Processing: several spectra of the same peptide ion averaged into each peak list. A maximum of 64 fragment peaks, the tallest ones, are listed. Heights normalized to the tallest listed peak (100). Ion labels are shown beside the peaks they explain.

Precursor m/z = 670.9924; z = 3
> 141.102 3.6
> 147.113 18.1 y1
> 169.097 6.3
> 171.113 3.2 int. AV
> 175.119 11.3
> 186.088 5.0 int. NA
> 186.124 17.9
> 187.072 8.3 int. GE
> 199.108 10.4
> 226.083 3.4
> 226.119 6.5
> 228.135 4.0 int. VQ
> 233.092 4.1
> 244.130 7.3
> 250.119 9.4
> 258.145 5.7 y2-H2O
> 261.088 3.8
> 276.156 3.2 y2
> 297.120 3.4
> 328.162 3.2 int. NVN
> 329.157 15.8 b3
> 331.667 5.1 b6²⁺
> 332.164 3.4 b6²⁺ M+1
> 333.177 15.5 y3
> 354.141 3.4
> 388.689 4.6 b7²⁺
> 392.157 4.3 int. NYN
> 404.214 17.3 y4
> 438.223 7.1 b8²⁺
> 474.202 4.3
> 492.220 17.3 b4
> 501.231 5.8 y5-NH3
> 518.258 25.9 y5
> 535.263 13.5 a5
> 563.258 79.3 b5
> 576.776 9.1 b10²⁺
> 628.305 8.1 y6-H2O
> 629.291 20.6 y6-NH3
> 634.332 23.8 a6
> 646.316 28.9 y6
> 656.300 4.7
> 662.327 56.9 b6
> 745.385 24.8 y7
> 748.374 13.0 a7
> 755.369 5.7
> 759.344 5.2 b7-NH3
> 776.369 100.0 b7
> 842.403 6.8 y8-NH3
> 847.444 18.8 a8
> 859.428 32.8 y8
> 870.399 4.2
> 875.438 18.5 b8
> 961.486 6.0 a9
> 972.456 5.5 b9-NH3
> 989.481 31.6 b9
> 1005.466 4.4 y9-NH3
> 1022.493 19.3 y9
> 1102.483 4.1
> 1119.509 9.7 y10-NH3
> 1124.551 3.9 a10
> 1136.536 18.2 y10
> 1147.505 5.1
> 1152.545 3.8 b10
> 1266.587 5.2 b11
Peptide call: RGDYAVNVNYNVQNAGEK (near certain, 99%)
Modified residues: none | Formula: C85H131N27O30 | Monoisotopic mass: 2009.9555 Da | Organism: Escherichia coli

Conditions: The material is from Escherichia coli. The method of fragmentation was HCD.